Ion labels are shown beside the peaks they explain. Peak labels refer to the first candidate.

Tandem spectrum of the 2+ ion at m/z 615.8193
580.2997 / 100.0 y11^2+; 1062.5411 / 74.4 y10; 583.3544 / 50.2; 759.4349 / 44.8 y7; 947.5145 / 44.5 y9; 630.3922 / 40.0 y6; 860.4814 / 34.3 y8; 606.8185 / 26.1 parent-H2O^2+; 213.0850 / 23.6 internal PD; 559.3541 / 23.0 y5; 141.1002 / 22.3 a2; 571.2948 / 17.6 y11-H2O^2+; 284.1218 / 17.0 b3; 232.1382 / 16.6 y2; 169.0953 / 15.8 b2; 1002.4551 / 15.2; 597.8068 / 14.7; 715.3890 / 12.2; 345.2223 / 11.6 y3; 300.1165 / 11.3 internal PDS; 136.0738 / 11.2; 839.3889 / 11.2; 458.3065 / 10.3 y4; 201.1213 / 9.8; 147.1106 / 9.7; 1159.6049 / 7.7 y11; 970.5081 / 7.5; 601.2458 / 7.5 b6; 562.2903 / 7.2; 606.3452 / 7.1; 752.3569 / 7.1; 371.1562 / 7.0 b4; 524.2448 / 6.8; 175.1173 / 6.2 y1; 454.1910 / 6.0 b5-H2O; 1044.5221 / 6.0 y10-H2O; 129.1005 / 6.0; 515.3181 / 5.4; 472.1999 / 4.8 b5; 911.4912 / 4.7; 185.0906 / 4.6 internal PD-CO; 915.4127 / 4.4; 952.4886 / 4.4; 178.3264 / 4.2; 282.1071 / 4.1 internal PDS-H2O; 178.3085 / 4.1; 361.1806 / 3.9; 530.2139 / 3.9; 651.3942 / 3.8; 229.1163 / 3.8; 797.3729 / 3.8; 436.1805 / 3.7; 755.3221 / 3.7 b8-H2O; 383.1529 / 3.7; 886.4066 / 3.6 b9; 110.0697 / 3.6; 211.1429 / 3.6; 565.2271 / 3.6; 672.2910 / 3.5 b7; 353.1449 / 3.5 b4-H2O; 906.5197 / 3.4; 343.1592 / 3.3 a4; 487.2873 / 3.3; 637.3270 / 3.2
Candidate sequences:
#1 APDSTEATLIGR, near certain
Mods: none
Molecular formula: C51H87N15O20
Theoretical neutral mass: 1229.6252 Da
Mass error: -0.9 ppm
Explained intensity: 71%
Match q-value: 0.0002
Measured neutral mass: 1229.624 Da
Stretches of unproven order: none
Probably mixed in: EVYSDLYGER [z=2] - 229.1163 b2, 361.1806 y3, 524.2448 y4, 637.3270 y5, 752.3569 y6, 839.3889 y7, 1002.4551 y8

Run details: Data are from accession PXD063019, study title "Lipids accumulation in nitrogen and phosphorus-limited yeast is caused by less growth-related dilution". Organisms in this study: Yarrowia lipolytica and Rhodotorula toruloides. Proteolytic enzyme: trypsin. The fragments were produced by HCD.